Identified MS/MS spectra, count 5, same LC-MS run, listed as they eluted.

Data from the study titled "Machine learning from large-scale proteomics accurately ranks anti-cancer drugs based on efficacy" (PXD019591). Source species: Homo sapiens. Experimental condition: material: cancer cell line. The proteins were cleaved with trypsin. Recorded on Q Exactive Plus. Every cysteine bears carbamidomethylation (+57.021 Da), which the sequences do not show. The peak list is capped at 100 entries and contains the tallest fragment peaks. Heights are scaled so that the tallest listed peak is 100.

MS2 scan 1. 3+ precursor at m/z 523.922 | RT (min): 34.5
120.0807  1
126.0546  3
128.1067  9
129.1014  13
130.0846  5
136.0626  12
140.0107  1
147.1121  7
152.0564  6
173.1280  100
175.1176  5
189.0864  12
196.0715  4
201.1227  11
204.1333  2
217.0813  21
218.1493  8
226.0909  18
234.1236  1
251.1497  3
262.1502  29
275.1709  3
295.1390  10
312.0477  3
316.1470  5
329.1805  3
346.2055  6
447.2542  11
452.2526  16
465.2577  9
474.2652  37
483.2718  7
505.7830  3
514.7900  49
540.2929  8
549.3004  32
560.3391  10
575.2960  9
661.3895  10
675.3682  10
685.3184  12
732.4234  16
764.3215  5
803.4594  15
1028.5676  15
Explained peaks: 147.1121: y1 | 218.1493: y2 | 346.2055: y3 | 447.2542: y4 | 560.3391: y5 | 675.3682: y6 | 803.4594: y7 | 1028.5676: y9 | 514.7900: y9(2+) | 685.3184: y12(2+) | 201.1227: b2 | 129.1014: y1-18 | 130.0846: y1-17 | 329.1805: y3-17 | 505.7830: y9-18(2+) | 549.3004: y10-98(2+) | 173.1280: a2
Suggested sequence: SISSS(ph)PQKDLTQAK
P(correct): 0.90
Next best: SIS(ph)SSPQKDLTQAK 0.05
Too few site-determining ions to place the modification firmly.
Modified residues: phosphorylation on S5; Molecular formula: C62H109N18O27P; Calculated monoisotopic mass: 1568.7447 Da; Share of listed intensity explained: 54%; Backbone bonds with an ion: 9 of 13; Protein's organism: Homo sapiens; Peptide ends: one end was not made by the enzyme

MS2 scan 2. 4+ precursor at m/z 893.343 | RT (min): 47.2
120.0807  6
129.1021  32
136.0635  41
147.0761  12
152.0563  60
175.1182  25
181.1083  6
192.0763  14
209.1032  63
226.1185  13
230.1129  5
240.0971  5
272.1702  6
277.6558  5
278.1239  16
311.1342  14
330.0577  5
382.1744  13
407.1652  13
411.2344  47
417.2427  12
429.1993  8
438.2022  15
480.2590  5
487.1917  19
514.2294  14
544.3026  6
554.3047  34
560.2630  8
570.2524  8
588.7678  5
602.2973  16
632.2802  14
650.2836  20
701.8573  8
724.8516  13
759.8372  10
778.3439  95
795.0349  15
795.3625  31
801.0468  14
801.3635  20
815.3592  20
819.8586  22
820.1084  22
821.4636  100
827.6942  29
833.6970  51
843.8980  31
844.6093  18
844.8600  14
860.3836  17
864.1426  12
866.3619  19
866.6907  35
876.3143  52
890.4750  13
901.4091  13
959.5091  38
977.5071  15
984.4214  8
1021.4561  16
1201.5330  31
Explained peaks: 175.1182: y1 | 417.2427: y3 | 554.3047: y4 | 277.6558: y4(2+) | 821.4636: y7 | 411.2344: y7(2+) | 602.2973: y10(2+) | 209.1032: b2 | 876.3143: b7 | 487.1917: b8(2+) | 890.4750: y8-98 | 977.5071: y9-98 | 843.8980: y15-98(2+) | 901.4091: y16-98(2+) | 278.1239: b3-98 | 407.1652: b4-98 | 650.2836: b6-98 | 778.3439: b7-98 | 438.2022: b8-98(2+) | 560.2630: b10-98(2+) | 588.7678: b11-98(2+) | 181.1083: a2 | 226.1185: QP internal | 514.2294: PPFGD internal | 120.0807: Imm-F
Suggested sequence: AHS(ph)EKDQPPFGDS(ph)DDS(ph)VEADKSS(ph)PGIHLER
P(correct): 0.90
Next best: AHS(ph)EKDQPPFGDS(ph)DDS(ph)VEADKS(ph)SPGIHLER 0.05
Too few site-determining ions to place the modification firmly.
Modified residues: phosphorylation on S3, phosphorylation on S13, phosphorylation on S16 and phosphorylation on S23; Molecular formula: C136H212N40O65P4; Calculated monoisotopic mass: 3569.3464 Da; Share of listed intensity explained: 48%; Backbone bonds with an ion: 8 of 29; Protein's organism: Homo sapiens

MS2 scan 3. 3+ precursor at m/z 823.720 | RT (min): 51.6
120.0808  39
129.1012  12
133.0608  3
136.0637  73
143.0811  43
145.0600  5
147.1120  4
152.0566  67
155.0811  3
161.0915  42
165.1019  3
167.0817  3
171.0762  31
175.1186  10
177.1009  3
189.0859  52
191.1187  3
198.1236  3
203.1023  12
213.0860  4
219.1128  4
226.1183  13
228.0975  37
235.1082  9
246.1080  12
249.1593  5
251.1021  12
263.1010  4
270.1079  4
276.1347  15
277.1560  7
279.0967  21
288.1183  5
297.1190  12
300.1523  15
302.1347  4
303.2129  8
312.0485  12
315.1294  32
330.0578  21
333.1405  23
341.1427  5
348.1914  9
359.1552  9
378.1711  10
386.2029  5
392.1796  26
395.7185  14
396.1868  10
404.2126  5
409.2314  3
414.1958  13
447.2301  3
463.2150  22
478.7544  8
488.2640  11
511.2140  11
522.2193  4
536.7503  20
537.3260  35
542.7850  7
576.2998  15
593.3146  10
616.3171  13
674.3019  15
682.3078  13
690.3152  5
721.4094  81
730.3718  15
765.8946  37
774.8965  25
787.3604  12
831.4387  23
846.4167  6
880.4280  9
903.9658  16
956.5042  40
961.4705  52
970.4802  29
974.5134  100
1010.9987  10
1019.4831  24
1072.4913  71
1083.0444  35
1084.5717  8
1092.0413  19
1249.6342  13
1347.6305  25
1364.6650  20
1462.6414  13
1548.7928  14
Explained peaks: 147.1120: y1 | 303.2129: y2 | 537.3260: y4 | 721.4094: y6 | 1072.4913: y9 | 536.7503: y9(2+) | 1347.6305: y11 | 1462.6414: y12 | 880.4280: y15(2+) | 1019.4831: y17(2+) | 189.0859: b2 | 246.1080: b3 | 333.1405: b4 | 129.1012: y1-18 | 395.7185: y7-98(2+) | 974.5134: y9-98 | 1249.6342: y11-98 | 1364.6650: y12-98 | 1548.7928: y14-98 | 774.8965: y14-98(2+) | 831.4387: y15-98(2+) | 970.4802: y17-98(2+) | 1092.0413: y20-98(2+) | 171.0762: b2-18 | 228.0975: b3-18 | 315.1294: b4-18 | 414.1958: b5-18 | 161.0915: a2 | 145.0600: GS internal | 198.1236: QP-28 internal | 226.1183: QP internal | 235.1082: DF-28 internal | 249.1593: YL-28 internal | 251.1021: DY-28 internal | 263.1010: DF internal | 276.1347: FQ internal | 277.1560: YL internal | 279.0967: DY internal | 300.1523: ALD internal | 302.1347: SVD internal | 348.1914: YLA internal | 359.1552: GSVD internal | 392.1796: DYL internal | 463.2150: DYLA internal | 120.0808: Imm-F
Suggested sequence: STGSVDYLALDFQPSS(ph)PSPHRK
P(correct): 0.98
Modified residues: phosphorylation on S16; Molecular formula: C105H162N29O38P; Calculated monoisotopic mass: 2468.1373 Da; Share of listed intensity explained: 60%; Backbone bonds with an ion: 12 of 21; Protein's organism: Homo sapiens

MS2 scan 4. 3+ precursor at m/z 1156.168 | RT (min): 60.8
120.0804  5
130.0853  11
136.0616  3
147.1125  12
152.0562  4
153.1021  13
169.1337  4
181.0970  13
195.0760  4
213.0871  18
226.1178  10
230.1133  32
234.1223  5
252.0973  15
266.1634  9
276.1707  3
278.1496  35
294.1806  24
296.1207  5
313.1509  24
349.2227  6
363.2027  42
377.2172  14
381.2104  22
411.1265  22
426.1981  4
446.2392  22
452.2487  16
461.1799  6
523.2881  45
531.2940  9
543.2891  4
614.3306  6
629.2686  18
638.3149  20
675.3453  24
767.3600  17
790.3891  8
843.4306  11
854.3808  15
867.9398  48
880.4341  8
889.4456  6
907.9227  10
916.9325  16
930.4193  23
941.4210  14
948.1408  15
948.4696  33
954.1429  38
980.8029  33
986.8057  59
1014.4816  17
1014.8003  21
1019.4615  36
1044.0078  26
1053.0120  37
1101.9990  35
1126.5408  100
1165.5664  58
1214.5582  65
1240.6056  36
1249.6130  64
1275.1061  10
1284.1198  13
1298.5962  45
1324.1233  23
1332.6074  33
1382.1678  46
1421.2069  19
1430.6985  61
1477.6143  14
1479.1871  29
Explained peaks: 147.1125: y1 | 294.1806: y2 | 381.2104: y3 | 452.2487: y4 | 523.2881: y5 | 638.3149: y6 | 767.3600: y7 | 930.4193: y8 | 1126.5408: y10 | 1477.6143: y13 | 1101.9990: y19(2+) | 1214.5582: y21(2+) | 1298.5962: y23(2+) | 1019.4615: y27(3+) | 230.1133: b2 | 411.1265: b3 | 130.0853: y1-17 | 276.1707: y2-18 | 363.2027: y3-18 | 889.4456: y16-98(2+) | 1053.0120: y19-98(2+) | 1165.5664: y21-98(2+) | 1249.6130: y23-98(2+) | 213.0871: b2-17 | 313.1509: b3-98 | 941.4210: b9-98 | 226.1178: PQ internal | 461.1799: PPVS(ph) internal | 629.2686: PPVS(ph)PA internal | 120.0804: Imm-F
Suggested sequence: TQT(ph)PPVS(ph)PAPQPTEERLPSS(ph)PVYEDAASFK
P(correct): 0.85
Next best: TQT(ph)PPVS(ph)PAPQPTEERLPS(ph)SPVYEDAASFK 0.15
Too few site-determining ions to place the modification firmly.
Modified residues: phosphorylation on T3, phosphorylation on S7 and phosphorylation on S20; Molecular formula: C143H223N36O58P3; Calculated monoisotopic mass: 3465.4820 Da; Share of listed intensity explained: 51%; Backbone bonds with an ion: 15 of 29; Protein's organism: Homo sapiens

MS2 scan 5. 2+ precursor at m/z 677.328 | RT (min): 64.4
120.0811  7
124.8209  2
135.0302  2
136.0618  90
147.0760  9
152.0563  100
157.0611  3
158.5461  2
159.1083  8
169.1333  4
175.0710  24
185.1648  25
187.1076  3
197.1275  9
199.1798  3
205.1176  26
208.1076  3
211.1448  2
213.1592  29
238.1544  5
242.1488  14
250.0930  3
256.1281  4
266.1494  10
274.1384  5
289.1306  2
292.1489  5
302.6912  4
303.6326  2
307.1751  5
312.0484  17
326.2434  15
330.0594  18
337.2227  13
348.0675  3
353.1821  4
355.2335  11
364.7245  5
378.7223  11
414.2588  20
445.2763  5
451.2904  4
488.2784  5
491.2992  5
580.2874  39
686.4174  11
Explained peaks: 205.1176: y2 | 292.1489: y3 | 242.1488: b2 | 355.2335: b3 | 187.1076: y2-18 | 274.1384: y3-18 | 337.2227: b3-18 | 451.2904: b4-17
Suggested sequence: QILIACS(ph)PVSSV
P(correct): 0.85
Modified residues: phosphorylation on S7; Molecular formula: C55H97N14O21PS; Calculated monoisotopic mass: 1352.6411 Da; Share of listed intensity explained: 14%; Backbone bonds with an ion: 4 of 11; Protein's organism: Homo sapiens; Peptide ends: one end was not made by the enzyme